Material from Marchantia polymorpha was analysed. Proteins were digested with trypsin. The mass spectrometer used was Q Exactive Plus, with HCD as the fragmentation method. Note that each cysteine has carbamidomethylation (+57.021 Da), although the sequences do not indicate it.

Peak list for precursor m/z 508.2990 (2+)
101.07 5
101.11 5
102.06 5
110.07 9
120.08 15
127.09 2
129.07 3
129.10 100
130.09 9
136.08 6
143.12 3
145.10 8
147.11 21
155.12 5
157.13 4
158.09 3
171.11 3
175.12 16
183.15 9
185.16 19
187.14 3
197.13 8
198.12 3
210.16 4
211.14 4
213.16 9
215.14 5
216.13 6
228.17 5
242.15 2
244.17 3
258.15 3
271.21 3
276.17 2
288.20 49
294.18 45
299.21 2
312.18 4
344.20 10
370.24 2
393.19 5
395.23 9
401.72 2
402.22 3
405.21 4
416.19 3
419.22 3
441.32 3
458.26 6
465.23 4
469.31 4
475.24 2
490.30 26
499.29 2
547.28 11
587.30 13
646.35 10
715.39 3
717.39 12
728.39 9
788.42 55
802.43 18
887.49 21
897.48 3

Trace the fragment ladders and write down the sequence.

From precursor m/z 508.2990 and charge 2+, the neutral mass comes to 1014.583 Da.

y ladder (C-terminus first), start = water + proton (19.018):
y1 175.12: +156.10 = R
y2 288.20: +113.08 = L/I
y? 547.28: +259.08 = perhaps C(+57.02) + V, or M + Q (order unknown)
y? 646.35: +99.07 = V
y? 717.39: +71.04 = A
y? 788.42: +71.03 = A
y? 887.49: +99.07 = V
Subtracting the last y ion from MH+: 128.10 = K

With a proton (1.007) as the starting point, the b ladder from the N-terminus reads:
b2 228.17: +227.16 = perhaps K + V (order unknown)
b3 299.21: +71.04 = A
b4 370.24: +71.03 = A
b5 469.31: +99.07 = V
b? 728.39: +259.08 = perhaps C(+57.02) + V, or M + Q (order unknown)
From the last b ion up to MH+ less water: 269.19 = perhaps L/I + R (order unknown)

So far the sequence reads KVAAV{259.08}LR, with masses in place of the unread parts. I and L are not distinguished.

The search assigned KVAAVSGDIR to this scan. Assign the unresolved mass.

- SGD: calculated 259.080, observed 259.08
Its calculated mass is 1014.582 Da, and the precursor gives 1014.583.

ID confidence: 0.99
Peak labels: 175.12 y1, 288.20 y2, 547.28 y5, 646.35 y6, 717.39 y7, 788.42 y8, 887.49 y9, 228.17 b2, 299.21 b3, 370.24 b4, 469.31 b5, 728.39 b8, 158.09 y1-NH3, 210.16 b2-H2O, 211.14 b2-NH3, 101.11 a1, 271.21 a3, 441.32 a5, 499.29 precursor-H2O++, 242.15 int. VAA, 258.15 int. AVS